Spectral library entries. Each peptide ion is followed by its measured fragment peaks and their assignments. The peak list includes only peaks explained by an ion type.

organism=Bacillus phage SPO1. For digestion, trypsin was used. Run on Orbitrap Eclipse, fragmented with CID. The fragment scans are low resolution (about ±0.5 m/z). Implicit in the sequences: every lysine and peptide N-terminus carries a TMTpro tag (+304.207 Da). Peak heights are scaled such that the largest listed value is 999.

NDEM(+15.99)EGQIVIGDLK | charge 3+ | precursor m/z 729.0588
451.13	551	y1
452.17	70	y1 iso1
562.60	55	b7++
564.15	109	y2
565.09	46	y2 iso1
619.25	377	b8++
668.73	999	b9++
679.31	474	y3
736.15	128	y4
753.68	222	b11++
811.28	311	b12++
849.17	111	y5
867.95	557	b13++
948.32	45	y6
Match confidence: very strong

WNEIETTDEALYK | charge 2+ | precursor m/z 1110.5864
451.31	486	y1
491.18	181	b1
614.20	380	y2
734.12	306	b3
976.48	999	b5
Match confidence: very strong

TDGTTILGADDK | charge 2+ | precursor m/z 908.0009
451.12	999	y1
452.08	385	y1 iso1
521.08	904	b2
522.05	370	b2 iso1
566.19	610	y2
567.24	285	y2 iso1
679.16	229	b4
681.19	184	y3
752.02	223	y4 or a5
780.20	154	b5
809.13	680	y5
865.34	124	a6
875.33	275	b6-H2O
893.50	320	b6
894.49	135	b6 iso1
922.22	241	y6
1006.40	367	b7
1134.63	116	b9
1249.35	423	b10
1294.43	307	y10
1364.41	300	b11
Match confidence: very strong